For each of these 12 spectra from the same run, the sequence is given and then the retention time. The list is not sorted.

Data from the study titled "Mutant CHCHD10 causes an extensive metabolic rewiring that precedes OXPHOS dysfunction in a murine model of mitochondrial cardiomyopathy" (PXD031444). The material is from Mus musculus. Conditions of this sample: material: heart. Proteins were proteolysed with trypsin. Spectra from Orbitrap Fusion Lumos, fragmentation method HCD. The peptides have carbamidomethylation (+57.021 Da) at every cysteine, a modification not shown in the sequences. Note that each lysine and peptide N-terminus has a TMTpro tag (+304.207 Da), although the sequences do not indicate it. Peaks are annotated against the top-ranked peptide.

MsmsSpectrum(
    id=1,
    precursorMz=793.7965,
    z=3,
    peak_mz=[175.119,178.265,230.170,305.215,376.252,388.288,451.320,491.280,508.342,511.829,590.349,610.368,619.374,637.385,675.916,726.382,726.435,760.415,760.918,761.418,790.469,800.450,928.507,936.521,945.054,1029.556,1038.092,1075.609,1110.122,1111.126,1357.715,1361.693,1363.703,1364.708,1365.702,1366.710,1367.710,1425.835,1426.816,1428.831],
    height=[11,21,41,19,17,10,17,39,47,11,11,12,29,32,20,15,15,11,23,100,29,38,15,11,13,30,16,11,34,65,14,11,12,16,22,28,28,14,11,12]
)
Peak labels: [(305.215, "whole tag"), (376.252, "b1"), (451.320, "y1"), (491.280, "b2"), (508.342, "y2"), (511.829, "b4++"), (590.349, "b3"), (610.368, "b7-H2O++"), (619.374, "b7++"), (637.385, "y3"), (675.916, "b8++"), (726.435, "b9++"), (790.469, "b10++"), (800.450, "y4"), (928.507, "y5"), (936.521, "b12++"), (945.054, "y12++"), (1029.556, "y6")]
Rank 1: ADVKGGTLTQYEGK
Match probability: 99%
Elution time: 46.2 minutes

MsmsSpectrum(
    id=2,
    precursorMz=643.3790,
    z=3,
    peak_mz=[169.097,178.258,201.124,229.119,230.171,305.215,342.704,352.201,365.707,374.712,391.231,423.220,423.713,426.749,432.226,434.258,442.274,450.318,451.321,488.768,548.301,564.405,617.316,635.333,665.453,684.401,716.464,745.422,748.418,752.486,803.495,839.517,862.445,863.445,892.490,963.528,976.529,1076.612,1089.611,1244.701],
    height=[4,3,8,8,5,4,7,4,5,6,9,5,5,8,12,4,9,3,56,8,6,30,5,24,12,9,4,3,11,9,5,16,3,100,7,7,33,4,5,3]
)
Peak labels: [(201.124, "int SI"), (229.119, "int ID"), (305.215, "whole tag"), (434.258, "b1"), (451.321, "y1"), (548.301, "b2"), (564.405, "y2"), (617.316, "b3-H2O"), (635.333, "b3"), (665.453, "y3"), (748.418, "b4"), (752.486, "y4"), (839.517, "y5"), (863.445, "b5"), (976.529, "b6"), (1089.611, "b7")]
Rank 1: ENSIDILSSTIK
Match probability: 99%
Elution time: 76.7 minutes

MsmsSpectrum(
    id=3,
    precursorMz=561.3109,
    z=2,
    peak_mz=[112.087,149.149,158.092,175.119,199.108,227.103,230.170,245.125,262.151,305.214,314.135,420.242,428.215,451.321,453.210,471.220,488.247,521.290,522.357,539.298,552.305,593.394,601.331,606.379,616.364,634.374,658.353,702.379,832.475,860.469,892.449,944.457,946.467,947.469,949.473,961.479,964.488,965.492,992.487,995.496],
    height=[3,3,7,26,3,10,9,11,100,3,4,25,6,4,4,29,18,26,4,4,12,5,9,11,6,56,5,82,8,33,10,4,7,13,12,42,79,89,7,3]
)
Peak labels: [(112.087, "R-NH3 immonium"), (158.092, "y1-NH3"), (175.119, "y1"), (199.108, "int PE-CO"), (227.103, "int PE"), (245.125, "y2-NH3"), (262.151, "y2"), (305.214, "whole tag"), (314.135, "int PES"), (420.242, "b1"), (471.220, "y4-NH3"), (488.247, "y4"), (521.290, "b2"), (552.305, "p-H2O++"), (601.331, "y5"), (606.379, "a3"), (616.364, "b3-H2O"), (634.374, "b3"), (702.379, "y6"), (832.475, "a5"), (860.469, "b5")]
Rank 1: DTLPESR
Match probability: 99%
Elution time: 18.6 minutes

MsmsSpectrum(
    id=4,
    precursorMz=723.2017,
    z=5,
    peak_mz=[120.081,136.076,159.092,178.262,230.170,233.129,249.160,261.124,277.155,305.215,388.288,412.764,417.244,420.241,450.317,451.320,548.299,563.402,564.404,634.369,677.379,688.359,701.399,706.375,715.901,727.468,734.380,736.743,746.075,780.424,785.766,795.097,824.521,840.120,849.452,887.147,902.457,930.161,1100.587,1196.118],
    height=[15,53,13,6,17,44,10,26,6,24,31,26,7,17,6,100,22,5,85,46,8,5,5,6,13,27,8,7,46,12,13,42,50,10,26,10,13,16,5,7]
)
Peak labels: [(120.081, "F immonium"), (136.076, "Y immonium"), (159.092, "W immonium"), (233.129, "int PY-CO"), (249.160, "int YL-CO"), (261.124, "int PY"), (277.155, "int YL"), (305.215, "whole tag"), (412.764, "y4++"), (420.241, "b1"), (451.320, "y1"), (548.299, "b2"), (564.404, "y2"), (634.369, "b5++"), (677.379, "int EDK"), (715.901, "b6++"), (727.468, "y3"), (734.380, "b3"), (746.075, "b10+++"), (780.424, "b7++"), (795.097, "b11+++"), (824.521, "y4"), (849.452, "b12+++"), (887.147, "b13+++"), (902.457, "b9++"), (930.161, "b14+++")]
Rank 1: DQWTKYEEDKFYLEPYLK
Match probability: 99%
Elution time: 86.3 minutes

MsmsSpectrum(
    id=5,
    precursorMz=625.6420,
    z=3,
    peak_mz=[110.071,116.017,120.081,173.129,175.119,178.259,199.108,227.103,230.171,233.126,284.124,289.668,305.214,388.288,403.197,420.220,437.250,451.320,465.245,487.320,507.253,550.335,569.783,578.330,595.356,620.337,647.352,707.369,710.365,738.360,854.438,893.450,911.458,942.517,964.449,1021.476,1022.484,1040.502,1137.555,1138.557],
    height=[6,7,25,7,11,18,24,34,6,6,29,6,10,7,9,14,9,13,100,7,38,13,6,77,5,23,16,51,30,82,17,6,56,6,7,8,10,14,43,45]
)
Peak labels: [(120.081, "F immonium"), (175.119, "y1"), (199.108, "int PE-CO"), (227.103, "int PE"), (284.124, "int PEG"), (305.214, "whole tag"), (403.197, "y4-NH3"), (420.220, "y4"), (437.250, "a1"), (465.245, "b1"), (507.253, "y5"), (550.335, "a2"), (578.330, "b2"), (620.337, "y6"), (707.369, "y7"), (710.365, "a3"), (738.360, "b3"), (854.438, "y8"), (893.450, "y9-H2O"), (911.458, "y9"), (964.449, "b5"), (1021.476, "b6"), (1022.484, "y10-H2O"), (1040.502, "y10"), (1137.555, "y11"), (1138.557, "y11 isotope")]
Rank 1: CLCPEGFSLSSTGR
Match probability: 99%
Elution time: 59.4 minutes

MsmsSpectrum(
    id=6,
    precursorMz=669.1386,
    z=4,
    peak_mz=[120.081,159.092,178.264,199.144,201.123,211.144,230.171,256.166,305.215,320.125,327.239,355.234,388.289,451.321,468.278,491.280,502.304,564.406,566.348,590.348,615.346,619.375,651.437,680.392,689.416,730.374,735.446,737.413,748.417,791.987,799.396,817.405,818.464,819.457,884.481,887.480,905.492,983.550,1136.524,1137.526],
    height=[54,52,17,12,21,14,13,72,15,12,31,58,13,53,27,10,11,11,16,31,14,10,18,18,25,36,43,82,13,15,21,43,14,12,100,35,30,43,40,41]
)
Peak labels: [(159.092, "W immonium"), (305.215, "whole tag"), (451.321, "y1"), (491.280, "b2"), (564.406, "y2"), (590.348, "b3"), (619.375, "int GEK"), (651.437, "y3"), (689.416, "b4"), (735.446, "y8++"), (748.417, "int GEKE"), (791.987, "y9++"), (818.464, "b5"), (887.480, "b6-H2O"), (905.492, "b6")]
Rank 1: ADVVESWIGEKEASLK
Match probability: 99%
Elution time: 95.3 minutes

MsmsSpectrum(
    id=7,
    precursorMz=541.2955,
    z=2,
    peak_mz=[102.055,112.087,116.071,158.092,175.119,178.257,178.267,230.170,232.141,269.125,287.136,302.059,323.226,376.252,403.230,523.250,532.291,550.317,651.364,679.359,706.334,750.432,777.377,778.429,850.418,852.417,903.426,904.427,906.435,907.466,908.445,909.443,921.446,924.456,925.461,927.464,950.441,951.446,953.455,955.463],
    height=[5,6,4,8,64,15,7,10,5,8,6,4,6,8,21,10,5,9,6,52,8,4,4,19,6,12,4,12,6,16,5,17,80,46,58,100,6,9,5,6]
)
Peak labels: [(102.055, "E immonium"), (112.087, "R-NH3 immonium"), (158.092, "y1-NH3"), (175.119, "y1"), (287.136, "y2-NH3"), (376.252, "b1"), (403.230, "y3"), (532.291, "p-H2O++"), (550.317, "b3"), (651.364, "a4"), (679.359, "b4"), (706.334, "y6"), (750.432, "a5"), (778.429, "b5"), (907.466, "b6")]
Rank 1: ASSEVER
Match probability: 98%
Elution time: 11.3 minutes

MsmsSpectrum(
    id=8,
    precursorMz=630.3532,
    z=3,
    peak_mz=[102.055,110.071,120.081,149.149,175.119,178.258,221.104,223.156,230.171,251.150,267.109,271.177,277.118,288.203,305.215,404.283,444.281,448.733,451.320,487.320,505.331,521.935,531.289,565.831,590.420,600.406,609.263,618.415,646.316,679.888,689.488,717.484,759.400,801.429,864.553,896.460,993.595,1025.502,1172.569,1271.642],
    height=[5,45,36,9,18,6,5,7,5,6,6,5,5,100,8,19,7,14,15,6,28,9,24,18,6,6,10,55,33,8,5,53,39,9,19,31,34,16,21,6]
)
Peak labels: [(102.055, "E immonium"), (110.071, "H immonium"), (120.081, "F immonium"), (175.119, "y1"), (223.156, "int HI-CO"), (251.150, "int HI"), (267.109, "int EH"), (271.177, "y2-NH3"), (277.118, "int FE"), (288.203, "y2"), (305.215, "whole tag"), (404.283, "b1"), (448.733, "y7++"), (487.320, "b2-H2O"), (505.331, "b2"), (531.289, "y4"), (565.831, "b7++"), (590.420, "a3"), (600.406, "b3-H2O"), (618.415, "b3"), (646.316, "y5"), (679.888, "b9++"), (689.488, "a4"), (717.484, "b4"), (759.400, "y6"), (801.429, "b11++"), (864.553, "b5"), (896.460, "y7"), (993.595, "b6"), (1025.502, "y8"), (1172.569, "y9"), (1271.642, "y10")]
Rank 1: VTLVFEHIDQDLR
Match probability: 99%
Elution time: 87.4 minutes

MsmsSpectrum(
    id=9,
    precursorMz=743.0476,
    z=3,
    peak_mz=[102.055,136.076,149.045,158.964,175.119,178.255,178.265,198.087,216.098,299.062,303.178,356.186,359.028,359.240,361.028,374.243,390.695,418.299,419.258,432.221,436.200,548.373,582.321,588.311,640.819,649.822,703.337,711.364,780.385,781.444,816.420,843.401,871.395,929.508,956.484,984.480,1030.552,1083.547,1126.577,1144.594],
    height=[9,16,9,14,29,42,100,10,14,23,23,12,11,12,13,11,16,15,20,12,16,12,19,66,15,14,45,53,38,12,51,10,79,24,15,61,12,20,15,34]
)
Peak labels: [(102.055, "E immonium"), (136.076, "Y immonium"), (175.119, "y1"), (198.087, "int NT-H2O"), (216.098, "int NT"), (303.178, "y2"), (419.258, "b1"), (432.221, "y3"), (582.321, "b2"), (588.311, "y5"), (703.337, "y6"), (711.364, "b3"), (816.420, "y7"), (843.401, "a4"), (871.395, "b4"), (929.508, "y8"), (956.484, "a5"), (984.480, "b5"), (1030.552, "y9"), (1083.547, "b6"), (1126.577, "y10-H2O"), (1144.594, "y10")]
Rank 1: NYECLVNTLLDGVEQR
Match probability: 90%
Elution time: 109.2 minutes

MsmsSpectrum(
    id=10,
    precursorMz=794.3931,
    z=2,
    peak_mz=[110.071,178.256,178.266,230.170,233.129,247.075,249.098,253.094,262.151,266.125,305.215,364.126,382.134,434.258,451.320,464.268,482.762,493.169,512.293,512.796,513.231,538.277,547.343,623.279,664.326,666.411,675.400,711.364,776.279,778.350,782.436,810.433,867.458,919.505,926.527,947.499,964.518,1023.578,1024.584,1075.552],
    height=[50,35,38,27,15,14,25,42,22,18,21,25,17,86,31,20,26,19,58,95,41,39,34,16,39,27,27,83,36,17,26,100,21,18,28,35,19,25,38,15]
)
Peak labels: [(110.071, "H immonium"), (305.215, "whole tag"), (364.126, "int HDE-H2O"), (382.134, "int HDE"), (434.258, "b1"), (513.231, "y4"), (538.277, "b6++"), (623.279, "y5-H2O"), (664.326, "b8++"), (711.364, "b3"), (778.350, "y6"), (782.436, "a4"), (810.433, "b4"), (947.499, "b5"), (1075.552, "b6")]
Rank 1: EYNVHQHDEL
Match probability: 99%
Elution time: 23.4 minutes

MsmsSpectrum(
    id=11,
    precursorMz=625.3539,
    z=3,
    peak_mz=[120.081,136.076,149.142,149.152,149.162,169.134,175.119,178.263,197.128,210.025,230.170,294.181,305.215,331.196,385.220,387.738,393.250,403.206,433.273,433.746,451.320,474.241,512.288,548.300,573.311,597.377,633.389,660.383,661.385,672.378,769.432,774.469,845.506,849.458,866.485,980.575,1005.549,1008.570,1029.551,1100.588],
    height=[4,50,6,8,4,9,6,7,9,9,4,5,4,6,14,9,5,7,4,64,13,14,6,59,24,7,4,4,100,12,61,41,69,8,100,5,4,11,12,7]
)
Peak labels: [(136.076, "Y immonium"), (169.134, "int PV-CO"), (175.119, "y1"), (197.128, "int PV"), (294.181, "int PPV"), (305.215, "whole tag"), (385.220, "y8++"), (393.250, "int PPVV"), (403.206, "y4"), (433.273, "b2"), (433.746, "y9++"), (474.241, "y5"), (548.300, "b3"), (573.311, "y6"), (633.389, "a4"), (661.385, "b4"), (672.378, "y7"), (769.432, "y8"), (774.469, "b5"), (845.506, "b6"), (849.458, "y9-NH3"), (866.485, "y9"), (980.575, "a7"), (1008.570, "b7"), (1029.551, "y10"), (1100.588, "y11")]
Rank 1: GADILAYPPVVAGGNR
Match probability: 99%
Elution time: 68.4 minutes

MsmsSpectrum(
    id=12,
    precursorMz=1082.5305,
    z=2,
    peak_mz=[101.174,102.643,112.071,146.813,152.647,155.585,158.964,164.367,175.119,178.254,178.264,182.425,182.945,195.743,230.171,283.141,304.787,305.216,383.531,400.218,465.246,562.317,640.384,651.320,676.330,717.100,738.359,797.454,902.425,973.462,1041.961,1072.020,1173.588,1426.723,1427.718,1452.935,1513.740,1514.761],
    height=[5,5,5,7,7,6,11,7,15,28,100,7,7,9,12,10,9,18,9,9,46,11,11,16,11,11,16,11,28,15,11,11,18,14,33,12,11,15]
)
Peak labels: [(175.119, "y1"), (305.216, "whole tag"), (465.246, "b1"), (651.320, "b2"), (676.330, "y5"), (738.359, "b3"), (902.425, "y7"), (973.462, "y8"), (1173.588, "y10"), (1426.723, "y13"), (1513.740, "y14")]
Rank 1: CWSPGVTVAPEMCPIR
Match probability: 90%
Elution time: 71.7 minutes